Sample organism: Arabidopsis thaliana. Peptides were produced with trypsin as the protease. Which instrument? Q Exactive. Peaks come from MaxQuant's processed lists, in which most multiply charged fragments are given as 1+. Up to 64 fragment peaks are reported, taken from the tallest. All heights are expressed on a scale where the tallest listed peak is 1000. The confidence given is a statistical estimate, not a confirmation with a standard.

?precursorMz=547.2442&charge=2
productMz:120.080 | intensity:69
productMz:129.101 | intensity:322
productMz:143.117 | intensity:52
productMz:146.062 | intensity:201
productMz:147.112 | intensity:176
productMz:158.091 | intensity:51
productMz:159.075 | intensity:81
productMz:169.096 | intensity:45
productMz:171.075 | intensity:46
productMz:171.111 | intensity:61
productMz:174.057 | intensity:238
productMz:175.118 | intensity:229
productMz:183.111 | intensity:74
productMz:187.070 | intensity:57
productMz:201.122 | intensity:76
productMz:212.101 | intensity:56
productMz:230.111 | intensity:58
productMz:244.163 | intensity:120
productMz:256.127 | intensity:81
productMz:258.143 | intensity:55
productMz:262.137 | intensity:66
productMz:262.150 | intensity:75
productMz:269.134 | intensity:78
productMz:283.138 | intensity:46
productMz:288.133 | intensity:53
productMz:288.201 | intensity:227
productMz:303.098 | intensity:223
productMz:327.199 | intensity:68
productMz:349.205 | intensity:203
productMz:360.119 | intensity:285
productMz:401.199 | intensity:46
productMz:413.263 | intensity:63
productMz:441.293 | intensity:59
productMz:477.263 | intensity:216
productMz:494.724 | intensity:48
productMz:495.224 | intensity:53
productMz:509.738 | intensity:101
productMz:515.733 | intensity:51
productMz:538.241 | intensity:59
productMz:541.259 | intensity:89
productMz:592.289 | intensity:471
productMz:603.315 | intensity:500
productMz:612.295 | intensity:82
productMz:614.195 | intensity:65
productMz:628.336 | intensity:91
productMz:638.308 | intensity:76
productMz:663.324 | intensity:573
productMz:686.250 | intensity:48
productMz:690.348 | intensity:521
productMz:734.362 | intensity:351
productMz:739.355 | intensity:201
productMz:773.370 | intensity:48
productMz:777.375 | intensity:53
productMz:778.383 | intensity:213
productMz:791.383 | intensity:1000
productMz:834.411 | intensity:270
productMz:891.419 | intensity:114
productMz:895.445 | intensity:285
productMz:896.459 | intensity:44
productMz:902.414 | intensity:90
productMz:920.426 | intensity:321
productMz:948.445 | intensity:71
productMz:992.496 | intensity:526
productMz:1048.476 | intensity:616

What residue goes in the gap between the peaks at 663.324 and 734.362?
The two peaks differ by 71.038; this matches alanine (A), residue mass 71.037.

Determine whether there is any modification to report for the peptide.
Modified: yes (acetylation on the N-terminus).

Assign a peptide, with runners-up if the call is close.
- [Acetyl]-MEGAADQTTK	high, 99%

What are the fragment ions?
129.101 y1-H2O, 146.062 a1, 147.112 y1, 159.075 internal EG-CO, 174.057 b1, 187.070 internal EG, 212.101 internal QT-H2O, 230.111 internal QT, 288.133 y5-NH3++, 303.098 b2, 349.205 y3, 360.119 b3, 477.263 y4, 592.289 y5, 663.324 y6, 734.362 y7, 773.370 y8-H2O, 791.383 y8, 902.414 y9-H2O, 920.426 y9

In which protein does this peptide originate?
Lysine--tRNA ligase, cytoplasmic (At3g11710, Q9ZPI1), residues 1 to 10.

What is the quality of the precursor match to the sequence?
The m/z should be 547.2451 in theory, so the error is -1.7 ppm.

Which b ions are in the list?
b1, b2 and b3.